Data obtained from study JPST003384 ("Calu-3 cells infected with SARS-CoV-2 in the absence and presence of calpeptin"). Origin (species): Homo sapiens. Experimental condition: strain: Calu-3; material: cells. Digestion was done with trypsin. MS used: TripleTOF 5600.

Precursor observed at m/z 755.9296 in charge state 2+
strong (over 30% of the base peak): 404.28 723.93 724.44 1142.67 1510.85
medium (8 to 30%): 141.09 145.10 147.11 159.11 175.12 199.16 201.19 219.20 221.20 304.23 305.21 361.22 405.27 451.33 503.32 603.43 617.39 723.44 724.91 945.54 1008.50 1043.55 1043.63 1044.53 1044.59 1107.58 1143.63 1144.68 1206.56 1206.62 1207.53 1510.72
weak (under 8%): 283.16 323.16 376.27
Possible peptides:
- (itraq8)-VVNVSSIM(ox)SVR (0.99)
Molecular formula: C57[13C]7H115N18[15N]O20S
Backbone bonds with an ion: 5 of 10
Neutral mass: 1509.845 Da
Stretches of unproven order: V4-M8, S9-V10
Ion assignments:
mz,ion
175.12,y1
361.22,y3
404.28,b1
617.39,b3
723.93,prec-CH4SO++
1008.50,y9
1107.58,y10
1510.85,prec